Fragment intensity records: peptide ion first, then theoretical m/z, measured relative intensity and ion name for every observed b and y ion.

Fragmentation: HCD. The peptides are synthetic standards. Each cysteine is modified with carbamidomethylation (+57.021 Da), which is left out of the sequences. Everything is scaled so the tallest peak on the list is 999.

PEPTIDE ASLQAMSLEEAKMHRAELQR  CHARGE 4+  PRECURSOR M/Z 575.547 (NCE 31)
159.076	318	b2
175.119	172	y1
272.160	62	b3
386.725	44	y6^2
400.219	67	b4
413.896	61	y10^3
416.262	39	y3
455.254	63	y7^2
471.256	48	b5
499.925	91	y12^3
520.775	171	y8^2
537.619	179	y13^3
566.630	685	y14^3
584.822	134	y9^2
610.310	471	y15^3
620.341	281	y10^2
628.642	40	b17^3
633.989	904	y16^3
666.336	45	b18^3
676.675	165	y17^3
684.862	462	y11^2
689.329	44	b7
714.370	126	y18^3
743.381	88	y19^3
749.383	718	y12^2
805.925	357	y13^2
849.441	999	y14^2
914.961	401	y15^2
942.459	75	b17^2
950.480	397	y16^2
1014.509	59	y17^2

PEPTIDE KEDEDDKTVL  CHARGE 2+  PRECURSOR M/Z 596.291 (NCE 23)
132.102	20	y1
231.170	113	y2
258.145	21	b2
332.218	30	y3
373.172	53	b3
460.313	45	y4
481.209	132	b8^2
502.214	36	b4
530.743	999	b9^2
575.340	73	y5
617.241	109	b5
690.367	22	y6
732.268	81	b6
819.409	45	y7
860.363	216	b7
934.436	105	y8
961.411	102	b8
1060.479	29	b9
1063.479	160	y9

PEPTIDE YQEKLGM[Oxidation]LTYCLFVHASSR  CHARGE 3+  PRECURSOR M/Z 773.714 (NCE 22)
175.119	263	y1
279.143	509	y5^2
292.129	658	b2
328.677	227	y6^2
349.183	268	y3
420.220	600	y4
421.172	354	b3
557.279	932	y5
656.347	643	y6
662.351	412	b5
727.366	419	y12^2
758.862	410	b12^2
803.416	872	y7
829.395	852	y14^2
832.397	433	b13^2
881.931	335	b14^2
885.937	883	y15^2
950.460	515	b15^2
1014.506	999	y17^2
1076.531	432	y9

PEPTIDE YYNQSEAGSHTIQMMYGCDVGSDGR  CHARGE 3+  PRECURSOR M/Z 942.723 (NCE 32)
175.119	190	y1
232.140	966	y2
327.134	460	b2
441.177	149	b3
491.221	430	y5
569.233	100	b10^2
569.235	100	b4
590.289	706	y6
740.329	58	b13^2
913.885	92	y16^2
922.368	999	y9
985.911	63	y18^2
1085.432	794	y10
1193.496	79	y22^2
1216.472	366	y11
1347.513	314	y12
1475.571	311	y13
1689.703	76	y15